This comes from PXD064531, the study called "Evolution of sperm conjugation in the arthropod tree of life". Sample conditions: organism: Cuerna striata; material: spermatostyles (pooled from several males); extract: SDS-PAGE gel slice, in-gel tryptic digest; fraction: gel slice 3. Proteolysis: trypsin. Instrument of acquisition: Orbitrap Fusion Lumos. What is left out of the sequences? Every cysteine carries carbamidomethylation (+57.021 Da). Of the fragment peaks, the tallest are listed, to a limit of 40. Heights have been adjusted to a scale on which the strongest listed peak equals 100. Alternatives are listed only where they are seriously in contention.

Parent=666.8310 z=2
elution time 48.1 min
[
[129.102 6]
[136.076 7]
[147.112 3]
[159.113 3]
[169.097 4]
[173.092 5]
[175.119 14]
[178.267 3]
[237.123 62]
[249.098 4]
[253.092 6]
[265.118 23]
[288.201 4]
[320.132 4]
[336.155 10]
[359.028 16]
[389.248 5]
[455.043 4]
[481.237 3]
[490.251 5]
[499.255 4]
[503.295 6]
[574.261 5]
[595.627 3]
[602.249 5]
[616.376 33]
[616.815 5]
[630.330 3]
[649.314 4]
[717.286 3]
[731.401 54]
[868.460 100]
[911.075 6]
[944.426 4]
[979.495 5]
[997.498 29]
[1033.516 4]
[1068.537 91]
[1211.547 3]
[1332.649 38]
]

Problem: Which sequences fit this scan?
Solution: TYAEHDLNTIR (almost certain, 99%)

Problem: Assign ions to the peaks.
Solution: imm. Y 136.076, y1 175.119, a2 237.123, int. HD 253.092, b2 265.118, y2 288.201, b3 336.155, y3 389.248, y8-18^2+ 490.251, y8^2+ 499.255, y4 503.295, a5 574.261, b5 602.249, y5 616.376, b6 717.286, y6 731.401, y7 868.460, b8 944.426, y8-18 979.495, y8 997.498, y9 1068.537, precursor 1332.649

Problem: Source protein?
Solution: Dynein intermediate chain 3, ciliary (g.16401, A0A1B6H019, Cuerna arida), residues 56 to 66 (shared; other genes: 1).

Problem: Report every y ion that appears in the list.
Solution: y1, y2, y3, y4, y5, y6, y7, y8 and y9.

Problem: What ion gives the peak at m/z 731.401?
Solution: Ion y6 is the peak at m/z 731.401: the last 6 residues (DLNTIR), charge 1+.

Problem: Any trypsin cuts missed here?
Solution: No missed sites.